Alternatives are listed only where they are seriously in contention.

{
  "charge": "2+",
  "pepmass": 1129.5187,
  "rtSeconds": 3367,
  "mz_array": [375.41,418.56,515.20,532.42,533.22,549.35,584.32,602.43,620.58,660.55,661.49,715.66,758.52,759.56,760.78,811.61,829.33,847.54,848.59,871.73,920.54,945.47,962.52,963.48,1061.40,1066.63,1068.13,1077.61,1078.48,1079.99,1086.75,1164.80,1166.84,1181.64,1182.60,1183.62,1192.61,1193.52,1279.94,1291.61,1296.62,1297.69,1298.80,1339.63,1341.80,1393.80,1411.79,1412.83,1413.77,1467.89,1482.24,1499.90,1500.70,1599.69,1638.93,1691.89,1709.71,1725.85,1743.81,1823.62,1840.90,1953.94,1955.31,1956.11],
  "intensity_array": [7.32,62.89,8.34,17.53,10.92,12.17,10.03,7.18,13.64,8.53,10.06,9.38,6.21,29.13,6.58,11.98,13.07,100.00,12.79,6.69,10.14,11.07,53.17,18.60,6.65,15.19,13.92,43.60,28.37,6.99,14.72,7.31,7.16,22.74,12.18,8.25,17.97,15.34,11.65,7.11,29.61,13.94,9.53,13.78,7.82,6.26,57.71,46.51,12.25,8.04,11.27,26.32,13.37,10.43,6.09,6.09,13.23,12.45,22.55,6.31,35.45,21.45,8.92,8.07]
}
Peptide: (+304.21)-LNQVC(+57.02)FDDDGTSSPQDR (confidence 99%)
Molecular formula: C85[13C]7H144N27[15N]O36S | Theoretical neutral mass: 2257.0224 Da | Intensity explained: 69% | Backbone bonds with an ion: 11 of 16 | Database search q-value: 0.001 | Source protein: Nuclear pore complex protein Nup93 (Nup93, Q66HC5) | Stretches of unproven order: G10-S12, P14-R17
Fragment ions: b(1) at 418.56, b(2) at 532.42, y(5)-H2O at 584.32, y(5) at 602.43, b(3) at 660.55, y(12)-H2O 2+ at 661.49, b(4) at 759.56, y(8) at 847.54, y(8) iso1 at 848.59, y(9)-NH3 at 945.47, y(9) at 962.52, y(9) iso1 at 963.48, b(6) at 1066.63, y(10) at 1077.61, y(10) iso1 at 1078.48, b(7)-NH3 at 1164.80, b(7) at 1181.64, b(7) iso1 at 1182.60, y(11) at 1192.61, y(11) iso1 at 1193.52, b(8) at 1296.62, b(8) iso1 at 1297.69, y(12) at 1339.63, b(9)-H2O at 1393.80, b(9) at 1411.79, b(9) iso1 at 1412.83, b(12)-H2O at 1638.93, y(15)-NH3 at 1709.71, b(13)-H2O at 1725.85, b(13) at 1743.81, y(16) or b(14) at 1840.90

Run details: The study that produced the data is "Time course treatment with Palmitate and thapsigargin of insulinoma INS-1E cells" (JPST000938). Sampled organism(s): Rattus rattus. Conditions of this sample: material: INS-1E insulinoma cells; strain: INS-1E. The protease here was trypsin. The spectra come from LTQ Orbitrap Velos, and fragmentation was by CID. Fragment masses are of low resolution, good to about 0.5 m/z.